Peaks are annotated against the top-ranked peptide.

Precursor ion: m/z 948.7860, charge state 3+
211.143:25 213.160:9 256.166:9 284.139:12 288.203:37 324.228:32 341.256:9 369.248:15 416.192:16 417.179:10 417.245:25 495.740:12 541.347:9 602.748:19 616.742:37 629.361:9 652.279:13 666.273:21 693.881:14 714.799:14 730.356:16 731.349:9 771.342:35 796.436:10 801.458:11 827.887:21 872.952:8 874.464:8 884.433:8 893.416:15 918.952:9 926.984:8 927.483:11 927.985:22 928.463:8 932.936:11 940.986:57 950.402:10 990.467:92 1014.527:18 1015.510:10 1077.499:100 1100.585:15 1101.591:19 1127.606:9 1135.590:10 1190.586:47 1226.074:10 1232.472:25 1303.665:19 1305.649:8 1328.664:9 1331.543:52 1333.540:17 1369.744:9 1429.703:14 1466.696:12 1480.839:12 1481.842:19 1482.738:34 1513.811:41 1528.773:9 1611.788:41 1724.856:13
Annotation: y6 (730.356); y7 +Y (893.416); y8 +P (990.467); y8(2+) (495.740); y9 +S (1077.499); y10 +I (1190.586); y11 +L (1303.665); y13 +PL (1513.811); b10 (1232.472); b10(2+) (616.742); b11 +V (1331.543); b11(2+) (666.273); b12(2+) +P (714.799); b13(2+) +L (771.342); b14(2+) +L (827.887); b15(2+) +I (884.433); b16-H2O(2+) (918.952); int PL (211.143); int PLL (324.228)
Peptide candidates:
- FGMSEQDHYHVPLLISPYGFSTYR: 90%
Backbone bonds with an ion: 9 of 23; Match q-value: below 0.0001; From protein: 5-hydroxyisourate hydrolase (Pden_3915, A1B8Y7); Position in protein: 91-114; Measured neutral mass: 2843.336 Da; Stretches of unproven order: F1-H10, G19-R24

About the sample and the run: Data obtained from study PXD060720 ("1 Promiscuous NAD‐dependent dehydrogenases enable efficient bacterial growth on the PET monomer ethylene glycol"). Source species: Paracoccus denitrificans SD1. The sample: material: cells. Proteins were proteolysed with trypsin. Note that the data were acquired on Orbitrap Exploris 480 with HCD fragmentation.